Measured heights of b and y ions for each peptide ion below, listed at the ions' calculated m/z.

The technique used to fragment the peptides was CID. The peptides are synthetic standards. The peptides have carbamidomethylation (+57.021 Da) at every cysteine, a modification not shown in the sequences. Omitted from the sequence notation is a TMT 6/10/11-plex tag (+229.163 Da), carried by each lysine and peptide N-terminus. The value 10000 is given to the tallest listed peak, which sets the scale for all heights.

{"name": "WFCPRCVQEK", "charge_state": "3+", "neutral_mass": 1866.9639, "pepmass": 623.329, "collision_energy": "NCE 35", "mz": [726.868,820.401,723.349,376.276,746.855,732.445,488.755,505.318,573.319,633.377,416.250,892.476,563.318,653.334,568.770,682.334,524.792], "height": [10000,9062,6250,5312,4688,3750,3438,3438,3438,3125,2500,2500,2188,2188,1250,1250,312], "annotation": ["y9++","b4","b3","y1","b9++","y4","b5++","y2","y7++","y3","b1","y5","b2","y8++","b6++","b8++","y6++"]}

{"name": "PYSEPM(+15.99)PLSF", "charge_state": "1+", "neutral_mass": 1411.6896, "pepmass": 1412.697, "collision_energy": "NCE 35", "mz": [706.361,950.449,1247.618,1160.586,707.343,577.318,803.414,490.286,463.255,1047.502], "height": [10000,2700,2700,2500,1400,1200,1200,1000,400,400], "annotation": ["b4","b6","b9","b8","y6","b3","b5","b2","y4","b7"]}

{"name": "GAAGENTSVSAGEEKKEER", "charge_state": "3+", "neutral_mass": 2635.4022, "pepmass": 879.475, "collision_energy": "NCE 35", "mz": [1231.612,1167.131,574.364,1011.547,1140.098,638.885,615.330,860.486,767.435,830.421,1104.579,1175.616,304.162,358.229,810.951,429.266,729.373,731.917,1076.068,1103.553,1462.827,486.287,790.462,904.002,954.526,1016.521,1360.654,917.453,1174.590,1489.697,1620.896,703.406,923.981,1102.610,433.204,1147.720,1276.763,287.192,1405.805,1719.964], "height": [10000,6528,4695,3469,3062,2654,2245,1837,1632,1632,1632,1632,1428,1428,1428,1224,1224,1224,1224,1224,1224,1021,1021,1021,1021,1021,1021,816,816,816,816,612,612,612,408,408,408,204,204,204], "annotation": ["b12","b17++","y5++","y14++","y17++","y6++","b5","y11++","y9++","b7","y16++","y18++","y2","b2","y10++","b3","b6","y8++","y15++","b10","y8","b4","y4","y12++","y13++","b9","b13","b8","b11","b14","y10","y7++","b15++","b16++","y3","y5","y6","b1","y7","y11"]}

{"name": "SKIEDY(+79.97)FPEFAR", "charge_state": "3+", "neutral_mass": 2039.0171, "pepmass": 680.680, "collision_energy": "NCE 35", "mz": [516.310,824.407,711.360,393.224,1009.418,458.797,933.460,394.276,897.941,637.825,619.320,337.734,674.460,1124.445,862.418,766.388,759.886,916.587,1421.712,246.156,317.202,522.267,787.544,1031.614,1366.572], "height": [10000,6299,3999,3000,2800,2700,2300,1899,1700,1600,1500,1000,800,700,600,500,300,300,300,200,200,200,200,200,200], "annotation": ["b5++","b9++","b7++","y3","y7","b4++","b11++","b3++","b10++","b6++","y5","b2++","b2","y8","y11++","y6","b8++","b4","b7","y2","b1","y4","b3","b5","y10"]}

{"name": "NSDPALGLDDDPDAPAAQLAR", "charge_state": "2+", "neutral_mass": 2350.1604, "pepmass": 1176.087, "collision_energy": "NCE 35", "mz": [1009.543,797.463,1342.632,1112.578,546.272,1805.903,1554.712,1124.569,1227.605,1239.596,827.446,1524.729,726.426,997.552,1625.749,714.362,1354.623,431.245,1637.813,884.468,1467.707,629.373,903.455], "height": [10000,7598,7598,7500,5898,5200,3401,2000,2000,1000,800,800,700,500,500,400,400,300,300,200,200,100,100], "annotation": ["y10","y8","b11","b9","b3","y18","b13","y11","b10","y12","b6","y15","y7","b8","b14","b5","y13","b2","y16","b7","y14","y6","y18++"]}

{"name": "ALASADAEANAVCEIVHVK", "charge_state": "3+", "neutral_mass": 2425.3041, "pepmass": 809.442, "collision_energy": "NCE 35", "mz": [711.471,1026.025,758.425,1113.629,976.491,958.504,1313.690,1214.621,824.556,829.462,1029.541,643.398,953.598,477.303,1143.584,1212.697,734.911,971.499,642.371,1814.916,699.392,1007.017,927.983,1283.734,1602.763,1715.847,799.432,1397.777,1473.720], "height": [10000,9355,6772,6450,5161,4517,4517,3225,2903,2903,2903,2581,2581,1936,1936,1936,1613,1613,1290,1290,968,968,645,645,645,645,323,323,323], "annotation": ["y4","b18++","b6","y7","b17++","b8","b12","b11","y5","b7","b9","b5","y6","y6++","b10","y8","y11++","y16++","y9++","b16","y10++","y17++","y15++","y9","b14","b15","y12++","y10","b13"]}

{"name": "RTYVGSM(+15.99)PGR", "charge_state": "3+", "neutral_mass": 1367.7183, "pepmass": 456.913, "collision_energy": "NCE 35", "mz": [520.773,597.811,447.256,329.193,620.282,175.119,375.229,386.271,476.229,403.740,244.163,325.695,569.300,563.261,441.711,882.414,193.639,310.645,719.350,238.618,232.140,893.504,165.100,282.134,360.179,650.382,749.451,983.461], "height": [10000,7466,6001,5332,5068,3999,3333,3201,3066,1733,1333,1200,1067,933,800,800,667,667,667,533,400,400,267,267,267,267,267,133], "annotation": ["b7++","b9++","b6++","y3","y6","y1","b4++","b1","y4","b5++","b2++","b3++","b8++","y5","y8++","y8","b1++","y6++","y7","y4++","y2","b6","y3++","y5++","y7++","b3","b4","y9"]}

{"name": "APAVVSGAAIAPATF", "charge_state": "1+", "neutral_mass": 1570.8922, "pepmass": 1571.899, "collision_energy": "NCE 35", "mz": [1137.683,1066.646,953.562,882.525,667.434,811.488,754.466,1406.820,568.366,1305.773,469.297,1271.699,1234.736], "height": [10000,8101,7998,4199,1899,1400,1100,1100,1000,800,300,300,100], "annotation": ["b11","b10","b9","b8","b5","b7","b6","b14","b4","b13","b3","y14","b12"]}

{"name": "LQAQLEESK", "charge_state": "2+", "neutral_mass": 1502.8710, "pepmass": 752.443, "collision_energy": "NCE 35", "mz": [463.308,670.409,1033.573,471.313,912.535,721.393,834.477,592.350,1041.578,1161.631,343.254,542.350,783.493,962.536,376.276,1128.610,361.200], "height": [10000,9902,9399,8901,8198,8101,8101,7998,7598,7402,5698,4800,4800,3999,2500,2000,100], "annotation": ["y2","b4","y7","b2","b6","y4","y5","y3","b7","y8","b1","b3","b5","y6","y1","b8","y4++"]}

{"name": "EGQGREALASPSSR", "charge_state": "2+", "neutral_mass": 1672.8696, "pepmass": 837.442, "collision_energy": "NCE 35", "mz": [658.339,788.426,750.386,757.415,446.236,917.469,1499.765,533.268,886.458,1228.648,359.213,544.293,706.870,1070.579,1141.616,604.305,629.829,717.389,1315.671,571.312,601.314,614.828,1130.591,535.793,663.354,957.495,1258.650,416.234,565.799,1412.733], "height": [10000,5874,3015,1904,1270,1270,1270,1111,1111,1111,793,793,793,793,793,635,635,635,635,476,476,476,476,317,317,317,317,159,159,159], "annotation": ["y13++","y8","b13++","b5","y4","y9","b13","y5","b6","b10","b1","b3","b12++","b8","b9","y6","y12++","y7","y13","b9++","b4","b10++","y11","b8++","b11++","b7","y12","b2","y11++","b12"]}

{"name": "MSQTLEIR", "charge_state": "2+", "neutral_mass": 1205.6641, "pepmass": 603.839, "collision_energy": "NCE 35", "mz": [919.476,288.203,790.433,846.468,677.349,1032.560,576.301,361.211,175.119,448.243,530.330,631.377,759.436,417.246], "height": [10000,5898,1700,1500,1200,1100,900,700,500,400,400,400,400,200], "annotation": ["b6","y2","b5","y7","b4","b7","b3","b1","y1","b2","y4","y5","y6","y3"]}

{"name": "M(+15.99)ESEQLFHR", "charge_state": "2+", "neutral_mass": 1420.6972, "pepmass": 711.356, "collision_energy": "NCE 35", "mz": [916.464,700.389,1247.593,506.248,1045.506,1110.534,722.323,963.465,459.246,850.381,377.206,572.330,624.300,829.432,312.178,593.280,286.669], "height": [10000,8110,8110,4595,4595,3513,3242,2703,2433,2162,1892,1892,1621,1621,1351,1351,270], "annotation": ["y7","y5","b8","b2","y8","b7","b4","b6","y3","b5","b1","y4","b8++","y6","y2","b3","y4++"]}

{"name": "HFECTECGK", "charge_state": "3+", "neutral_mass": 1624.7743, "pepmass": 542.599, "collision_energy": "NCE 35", "mz": [517.234,593.328,433.297,597.250,297.168,402.189,643.340,722.370,376.276,1033.461,452.713,322.174,492.228,625.760,803.371,514.298,823.418,904.418,367.229,412.213,630.284,361.689], "height": [10000,8398,8198,7700,2300,1600,1600,1400,1200,1100,1000,900,800,800,700,500,500,500,400,300,300,200], "annotation": ["b6++","y3","y2","b7++","y3++","b4++","b3","y4","y1","b6","b5++","b3++","y6++","b8++","b4","b2","y5","b5","b1","y5++","y8++","y4++"]}

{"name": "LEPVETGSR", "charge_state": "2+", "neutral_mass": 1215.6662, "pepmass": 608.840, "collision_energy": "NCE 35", "mz": [745.384,472.297,420.220,797.461,874.427,343.254,668.418,1042.562,898.508,569.350,955.530,549.263,175.119,319.172,648.331], "height": [10000,8901,7598,7500,3101,2900,2700,1200,900,700,700,400,300,200,100], "annotation": ["y7","b2","y4","b5","y8","b1","b4","b8","b6","b3","b7","y5","y1","y3","y6"]}